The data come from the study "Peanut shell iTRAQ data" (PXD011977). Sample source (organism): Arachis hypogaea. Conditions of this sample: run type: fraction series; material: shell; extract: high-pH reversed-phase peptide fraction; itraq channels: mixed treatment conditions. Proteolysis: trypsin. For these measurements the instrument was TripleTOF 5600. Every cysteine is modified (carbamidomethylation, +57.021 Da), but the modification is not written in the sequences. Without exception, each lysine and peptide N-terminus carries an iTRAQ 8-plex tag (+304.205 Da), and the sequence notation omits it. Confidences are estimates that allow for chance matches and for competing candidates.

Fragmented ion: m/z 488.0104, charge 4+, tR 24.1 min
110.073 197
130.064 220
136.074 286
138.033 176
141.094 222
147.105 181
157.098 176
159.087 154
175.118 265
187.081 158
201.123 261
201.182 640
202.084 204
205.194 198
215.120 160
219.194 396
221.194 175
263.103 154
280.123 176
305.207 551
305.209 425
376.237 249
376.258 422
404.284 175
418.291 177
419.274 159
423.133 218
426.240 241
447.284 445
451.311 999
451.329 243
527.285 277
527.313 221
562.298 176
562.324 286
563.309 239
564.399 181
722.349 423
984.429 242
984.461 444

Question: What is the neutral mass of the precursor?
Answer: (m/z − 1.00728) × 4 = 1948.012 Da.

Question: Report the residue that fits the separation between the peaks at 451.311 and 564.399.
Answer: That is a gap of 113.088, so it matches leucine or isoleucine (L/I) (residue mass 113.084).

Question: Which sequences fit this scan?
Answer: AADCFDLSNSLK
Conf.: 0.99

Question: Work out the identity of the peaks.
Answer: [(305.209, "whole tag"), (423.133, "int. DCF"), (447.284, "b2"), (451.311, "y1"), (562.324, "b3"), (564.399, "y2"), (722.349, "b4"), (984.429, "b6")]